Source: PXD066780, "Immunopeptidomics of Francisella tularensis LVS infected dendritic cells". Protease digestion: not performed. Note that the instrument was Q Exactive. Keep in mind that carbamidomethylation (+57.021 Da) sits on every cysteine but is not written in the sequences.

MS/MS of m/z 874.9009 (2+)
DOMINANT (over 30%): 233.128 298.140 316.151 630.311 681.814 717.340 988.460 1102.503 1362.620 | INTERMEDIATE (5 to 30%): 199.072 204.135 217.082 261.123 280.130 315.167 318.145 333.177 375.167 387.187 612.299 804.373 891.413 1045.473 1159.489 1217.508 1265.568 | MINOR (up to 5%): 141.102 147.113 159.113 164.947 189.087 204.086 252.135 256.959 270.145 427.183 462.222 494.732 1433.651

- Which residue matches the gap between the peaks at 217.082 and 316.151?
  The residue matching the gap of 99.069 is valine (V), residue mass 99.068.

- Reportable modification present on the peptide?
  No, nothing to report.

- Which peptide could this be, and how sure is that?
  1) ESVAPYGGPSSSPAEEGK (99%)

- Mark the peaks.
  147.113 (y1), 204.135 (y2), 333.177 (y3), 462.222 (y4), 630.311 (y6), 717.340 (y7), 804.373 (y8), 891.413 (y9), 988.460 (y10), 494.732 (y10 2+), 1045.473 (y11), 1102.503 (y12), 1265.568 (y13), 1362.620 (y14), 681.814 (y14 2+), 1433.651 (y15), 217.082 (b2), 316.151 (b3), 387.187 (b4), 315.167 (y3-H2O), 612.299 (y6-H2O), 199.072 (b2-H2O), 298.140 (b3-H2O), 189.087 (a2), 233.128 (int. PY-CO), 261.123 (int. PY), 318.145 (int. PYG), 375.167 (int. PYGG), 427.183 (int. PAEE)

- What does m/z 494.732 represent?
  The annotation at m/z 494.732 is y10 2+, which stands for the last 10 residues (PSSSPAEEGK), charge 2+.

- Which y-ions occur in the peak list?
  y1, y2, y3, y4, y6, y7, y8, y9, y10, y11, y12, y13, y14 and y15.

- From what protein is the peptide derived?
  Nidogen-1 (Nid1, P10493, Mus musculus), residues 158 to 175.